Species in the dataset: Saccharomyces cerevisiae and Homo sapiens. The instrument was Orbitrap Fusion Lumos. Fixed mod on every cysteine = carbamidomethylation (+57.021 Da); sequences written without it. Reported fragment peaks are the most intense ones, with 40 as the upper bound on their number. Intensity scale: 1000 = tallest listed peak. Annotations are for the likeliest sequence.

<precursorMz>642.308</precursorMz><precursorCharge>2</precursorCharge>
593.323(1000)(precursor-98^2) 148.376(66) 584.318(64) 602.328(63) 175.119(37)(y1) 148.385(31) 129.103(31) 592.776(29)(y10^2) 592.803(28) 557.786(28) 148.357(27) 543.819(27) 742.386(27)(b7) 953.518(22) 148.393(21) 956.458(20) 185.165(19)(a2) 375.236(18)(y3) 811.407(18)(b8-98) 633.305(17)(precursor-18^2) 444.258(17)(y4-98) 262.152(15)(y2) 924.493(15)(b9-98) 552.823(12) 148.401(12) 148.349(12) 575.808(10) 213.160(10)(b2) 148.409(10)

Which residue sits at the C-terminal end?
Residue: arginine (R).

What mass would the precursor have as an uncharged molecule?
Mass (neutral) 1282.601 Da, computed as (m/z − 1.00728) × 2.

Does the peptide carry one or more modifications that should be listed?
Yes. Modification entry: phosphorylation on S8.

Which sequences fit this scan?
VLSNRGDS(ph)LSR (very strong)

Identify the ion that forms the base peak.
The peak at m/z 593.323 is assigned to precursor-98^2, which represents the whole peptide after loss of phosphoric acid.

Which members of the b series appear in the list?
b2 and b7.

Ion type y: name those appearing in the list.
y1, y2, y3 and y10.

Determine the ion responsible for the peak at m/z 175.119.
The ion y1 accounts for m/z 175.119: the last residue (R), charge 1+.